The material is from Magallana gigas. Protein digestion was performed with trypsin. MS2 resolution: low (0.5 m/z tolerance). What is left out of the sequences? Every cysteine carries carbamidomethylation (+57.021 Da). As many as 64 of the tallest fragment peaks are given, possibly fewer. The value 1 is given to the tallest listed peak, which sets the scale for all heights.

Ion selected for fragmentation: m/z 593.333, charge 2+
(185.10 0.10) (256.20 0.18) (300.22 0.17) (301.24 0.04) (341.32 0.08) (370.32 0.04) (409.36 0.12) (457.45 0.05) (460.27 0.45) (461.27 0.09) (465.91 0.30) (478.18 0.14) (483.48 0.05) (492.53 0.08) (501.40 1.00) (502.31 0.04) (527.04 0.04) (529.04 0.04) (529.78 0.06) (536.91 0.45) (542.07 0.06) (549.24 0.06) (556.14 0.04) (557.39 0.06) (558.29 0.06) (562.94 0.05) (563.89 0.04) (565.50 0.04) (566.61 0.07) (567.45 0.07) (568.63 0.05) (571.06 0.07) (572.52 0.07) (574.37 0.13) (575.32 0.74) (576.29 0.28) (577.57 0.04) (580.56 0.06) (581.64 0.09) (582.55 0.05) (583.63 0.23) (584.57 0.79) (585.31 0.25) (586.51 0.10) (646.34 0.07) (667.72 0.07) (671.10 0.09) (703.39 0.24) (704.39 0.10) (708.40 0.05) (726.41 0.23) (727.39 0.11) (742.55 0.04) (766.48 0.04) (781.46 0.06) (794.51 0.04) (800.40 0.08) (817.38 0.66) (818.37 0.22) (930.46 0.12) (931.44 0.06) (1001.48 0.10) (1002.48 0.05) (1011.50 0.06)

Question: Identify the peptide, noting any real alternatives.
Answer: LAAINKDGVER (0.99)

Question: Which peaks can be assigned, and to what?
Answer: 501.40 y9^2+, 584.57 parent-H2O^2+, 575.32 y5, 817.38 y7, 536.91 y10^2+, 460.27 y4, 465.91 y8^2+, 576.29 y5 iso1, 585.31 parent-NH3^2+, 703.39 y6, 726.41 b7, 818.37 y7 iso1, 256.20 b3, 409.36 y7^2+, 930.46 y8, 727.39 b7 iso1, 704.39 y6 iso1, 1001.48 y9, 185.10 b2, 461.27 y4 iso1, 341.32 a4, 800.40 y7-NH3, 931.44 y8 iso1, 1011.50 b10, 1002.48 y9 iso1, 708.40 b7-H2O, 766.48 b8-NH3

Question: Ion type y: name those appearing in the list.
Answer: y4, y5, y6, y7, y8, y9 and y10.

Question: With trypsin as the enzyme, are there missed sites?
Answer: 1 found, after K6.

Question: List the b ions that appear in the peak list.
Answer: b2, b3, b7 and b10.

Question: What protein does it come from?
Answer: Proteasome subunit beta (CGI_10010305, K1QBT2), residues 193 to 203 (other genes whose proteins hold it: 1).